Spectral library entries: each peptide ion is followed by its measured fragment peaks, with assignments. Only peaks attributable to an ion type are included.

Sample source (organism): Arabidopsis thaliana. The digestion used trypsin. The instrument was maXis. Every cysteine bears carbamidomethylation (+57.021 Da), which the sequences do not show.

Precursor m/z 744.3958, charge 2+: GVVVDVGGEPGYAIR
256.1639 | 24.69 <b3>;
355.2333 | 9.48 <b4>;
359.2372 | 6.98 <y3>;
371.1920 | 21.87 <internal VDVG>;
452.2485 | 9.16 <b5-18>;
470.2614 | 23.00 <b5>;
569.3302 | 7.09 <b6>;
676.3778 | 72.71 <y6>;
805.4213 | 11.41 <y7>;
862.4437 | 23.61 <y8>;
919.4636 | 100.00 <y9>;
1018.5392 | 11.71 <y10>;
1133.5592 | 51.21 <y11>;
1232.6178 | 14.52 <y12>
Probability: 0.99

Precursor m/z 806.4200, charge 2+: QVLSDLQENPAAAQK
228.1343 | 31.34 <b2>;
316.1511 | 18.83 <internal LSD>;
341.2160 | 19.38 <b3>;
346.2081 | 22.09 <y3>;
417.2438 | 22.03 <y4>;
526.2507 | 29.27 <b5-17>;
585.3347 | 70.20 <y6>;
699.3768 | 22.23 <y7>;
797.4138 | 100.00 <p-18^2>;
828.4193 | 40.99 <y8>;
956.4766 | 64.37 <y9>;
1069.5575 | 31.01 <y10>;
1184.5875 | 37.32 <y11>;
1271.6205 | 53.16 <y12>;
1384.7048 | 26.27 <y13>
Probability: 0.99

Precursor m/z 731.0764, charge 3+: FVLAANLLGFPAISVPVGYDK
282.1786 | 5.72 <internal PAI>;
389.2179 | 8.22 <y7^2>;
482.2254 | 12.11 <y4>;
502.2975 | 7.55 <b5>;
573.3105 | 22.75 <y11^2>;
599.3179 | 8.33 <b6-17>;
616.3462 | 15.78 <b6>;
678.3445 | 100.00 <y6>;
712.4039 | 6.76 <b7-17>;
729.4370 | 11.54 <b7>;
777.4089 | 23.18 <y7>;
825.4760 | 6.88 <b8-17>;
842.5077 | 8.62 <b8>;
864.4460 | 43.43 <y8>;
882.5063 | 12.68 <b9-17>;
899.5331 | 8.86 <b9>;
977.5348 | 22.74 <y9>;
1029.5737 | 12.33 <b10-17>;
1046.5996 | 26.95 <b10>;
1048.5625 | 10.22 <y10>;
1145.6139 | 45.19 <y11>
Probability: 0.99